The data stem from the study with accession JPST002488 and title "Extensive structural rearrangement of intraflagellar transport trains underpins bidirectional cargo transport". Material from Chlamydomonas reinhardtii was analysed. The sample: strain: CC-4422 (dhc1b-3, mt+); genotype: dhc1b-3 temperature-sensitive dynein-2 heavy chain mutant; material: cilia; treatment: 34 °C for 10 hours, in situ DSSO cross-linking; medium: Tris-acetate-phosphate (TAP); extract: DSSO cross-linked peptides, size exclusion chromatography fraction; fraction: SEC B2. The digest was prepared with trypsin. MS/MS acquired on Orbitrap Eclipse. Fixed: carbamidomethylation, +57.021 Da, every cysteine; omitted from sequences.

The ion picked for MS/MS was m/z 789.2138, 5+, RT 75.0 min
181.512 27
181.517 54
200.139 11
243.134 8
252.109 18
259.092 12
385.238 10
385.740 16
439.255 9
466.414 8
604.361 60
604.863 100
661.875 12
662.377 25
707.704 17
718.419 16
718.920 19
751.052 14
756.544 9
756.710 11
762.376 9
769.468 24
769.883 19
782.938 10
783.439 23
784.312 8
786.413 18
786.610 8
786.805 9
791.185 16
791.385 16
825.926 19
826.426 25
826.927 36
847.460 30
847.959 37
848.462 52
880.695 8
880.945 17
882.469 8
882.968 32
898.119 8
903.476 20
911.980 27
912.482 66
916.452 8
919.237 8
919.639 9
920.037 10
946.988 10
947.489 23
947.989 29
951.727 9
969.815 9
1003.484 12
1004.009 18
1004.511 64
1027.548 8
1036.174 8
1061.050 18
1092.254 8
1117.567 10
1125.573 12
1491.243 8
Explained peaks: y(6) = 769.468, y(6)^2 = 385.238, y(10)^2 = 604.361, y(11)^2 +D = 661.875, y(12)^2 +L = 718.419, y(13)^2 +E = 782.938, y(14)^2 +E = 847.460, y(15)^2 +E = 911.980, b(2) +NH = 252.109, b(14)^2 = 825.926, b(15)^2 +I = 882.469, b(16)^2 +E = 946.988, b(17)^2 +N = 1004.009, internal-LDPL = 439.255, y(12)^2 13C = 718.920, b(14)^2 13C = 826.426, b(14)^2 13C2 = 826.927, y(14)^2 13C = 847.959, y(14)^2 13C2 = 848.462, b(16)^2 13C = 947.489, b(16)^2 13C2 = 947.989
First choice: NHLEECLAFGRPLLIENIEEELDPLLDPVLERR
Match confidence: good
Mods: only the fixed ones
Monoisotopic mass: 3941.0357 Da
Mass error: -0.8 ppm
Bonds covered: 12 of 32
Measured neutral mass: 3941.033 Da
Stretches of unproven order: N1-H2, L3-L14, P24-D27, P28-R33